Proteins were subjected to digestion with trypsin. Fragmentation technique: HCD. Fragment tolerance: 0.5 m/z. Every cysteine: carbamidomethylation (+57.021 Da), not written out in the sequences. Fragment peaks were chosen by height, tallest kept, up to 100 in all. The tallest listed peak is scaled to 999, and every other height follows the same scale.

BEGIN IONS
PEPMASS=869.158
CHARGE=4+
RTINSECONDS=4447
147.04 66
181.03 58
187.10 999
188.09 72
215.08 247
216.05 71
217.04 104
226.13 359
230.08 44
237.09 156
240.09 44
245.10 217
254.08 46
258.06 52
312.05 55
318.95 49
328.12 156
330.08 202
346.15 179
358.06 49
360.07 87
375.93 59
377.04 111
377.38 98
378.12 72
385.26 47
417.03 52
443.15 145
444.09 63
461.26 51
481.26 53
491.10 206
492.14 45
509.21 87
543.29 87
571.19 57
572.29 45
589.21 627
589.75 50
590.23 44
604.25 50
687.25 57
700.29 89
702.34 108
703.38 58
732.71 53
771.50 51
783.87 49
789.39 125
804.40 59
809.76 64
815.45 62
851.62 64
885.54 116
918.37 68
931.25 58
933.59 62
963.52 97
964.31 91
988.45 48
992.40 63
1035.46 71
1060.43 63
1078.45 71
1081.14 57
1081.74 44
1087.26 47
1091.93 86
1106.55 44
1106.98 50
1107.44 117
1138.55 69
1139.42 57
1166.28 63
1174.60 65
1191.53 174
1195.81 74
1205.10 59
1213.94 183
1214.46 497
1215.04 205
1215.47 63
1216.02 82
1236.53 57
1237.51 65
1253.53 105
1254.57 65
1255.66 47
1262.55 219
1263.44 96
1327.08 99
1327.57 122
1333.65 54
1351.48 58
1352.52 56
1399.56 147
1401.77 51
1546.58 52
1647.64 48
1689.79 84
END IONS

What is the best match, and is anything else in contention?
{"TLDETYVPKPFDGESFTFHADICTLPDTEK": "98%"}

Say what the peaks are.
147.04	y1
377.04	y3
589.21	y5
702.34	y6
963.52	y8
1191.53	y10
1262.55	y11
1399.56	y12
700.29	y12++
1546.58	y13
1647.64	y14
1091.93	y19++
1214.46	y21++
215.08	b2
330.08	b3
1106.55	b19++
258.06	y2-H2O
360.07	y3-NH3
571.19	y5-H2O
312.05	b3-H2O
804.40	b7-H2O
187.10	a2
1327.08	y23++ or b23-H2O++
703.38	y6 M+1
1263.44	y11 M+1

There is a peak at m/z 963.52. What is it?
The annotation at m/z 963.52 is y8, which stands for the last 8 residues (CTLPDTEK), charge 1+.

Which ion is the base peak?
The ion a2 accounts for m/z 187.10: the first 2 residues (TL), charge 1+, minus CO.